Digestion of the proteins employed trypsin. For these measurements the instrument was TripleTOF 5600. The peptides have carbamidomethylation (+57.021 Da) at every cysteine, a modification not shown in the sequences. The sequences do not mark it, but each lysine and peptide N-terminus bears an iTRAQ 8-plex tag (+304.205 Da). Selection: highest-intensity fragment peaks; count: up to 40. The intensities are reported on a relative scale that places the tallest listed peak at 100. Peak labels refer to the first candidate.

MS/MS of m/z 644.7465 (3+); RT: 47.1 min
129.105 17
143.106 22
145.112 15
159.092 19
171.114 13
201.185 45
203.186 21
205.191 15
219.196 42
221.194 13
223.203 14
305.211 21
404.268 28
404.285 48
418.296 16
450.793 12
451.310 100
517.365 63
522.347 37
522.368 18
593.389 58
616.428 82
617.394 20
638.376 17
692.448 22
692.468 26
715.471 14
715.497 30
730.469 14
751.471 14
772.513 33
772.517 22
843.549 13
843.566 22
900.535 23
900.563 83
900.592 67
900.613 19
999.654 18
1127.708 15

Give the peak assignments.
451.310 [y(1) +K], 522.347 [y(2) +A], 593.389 [y(3) +A], 692.468 [y(4) +V], 404.285 [b(1) +V], 517.365 [b(2) +I], 616.428 [b(3) +V], 715.497 [b(4) +V], 772.517 [b(5) +G], 843.566 [b(6) +A], 900.592 [b(7) +G], 999.654 [b(8) +V], 1127.708 [b(10) +AG], 171.114 [internal VA], 305.211 [cleaved tag]

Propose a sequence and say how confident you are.
VIVVGAGVAGLVAAK (confident, 99%)

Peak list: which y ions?
y1, y2, y3 and y4.

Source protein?
Amine oxidase domain-containing protein (IL4I1, A0ABI7Z4X8), residues 84 to 98.

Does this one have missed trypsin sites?
Missed sites: 0.

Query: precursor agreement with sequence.
That is an error of -11.2 ppm, since the calculated m/z is 644.7537.